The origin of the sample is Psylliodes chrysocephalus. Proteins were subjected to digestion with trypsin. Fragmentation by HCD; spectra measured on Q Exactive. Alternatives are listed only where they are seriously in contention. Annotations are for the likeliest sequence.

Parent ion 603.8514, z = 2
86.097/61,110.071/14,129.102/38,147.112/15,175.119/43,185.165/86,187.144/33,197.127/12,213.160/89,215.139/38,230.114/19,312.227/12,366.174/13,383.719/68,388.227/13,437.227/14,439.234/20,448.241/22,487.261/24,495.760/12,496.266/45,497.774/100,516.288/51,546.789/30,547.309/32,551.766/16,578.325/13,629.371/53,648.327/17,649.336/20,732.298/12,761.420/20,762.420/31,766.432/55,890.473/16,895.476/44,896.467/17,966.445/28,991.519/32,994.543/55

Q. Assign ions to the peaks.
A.
mz,ion
175.119,y(1) +R
388.227,y(3) +VN
516.288,y(4) +Q
629.371,y(5) +I
766.432,y(6) +H
383.719,y(6) 2+
895.476,y(7) +E
448.241,y(7) 2+
994.543,y(8) +V
497.774,y(8) 2+
547.309,y(9) 2+ +V
213.160,b(2) +LV
312.227,b(3) +V
578.325,b(5) +EH
439.234,y(7)-H2O 2+
185.165,a(2)
366.174,int VEH
86.097,imm. L/I
110.071,imm. H

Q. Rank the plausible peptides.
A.
  LVVEHIQVNR [99%]

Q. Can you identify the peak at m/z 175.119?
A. m/z 175.119 is y(1): the last residue (R), charge 1+.

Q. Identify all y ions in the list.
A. y1, y3, y4, y5, y6, y7, y8 and y9.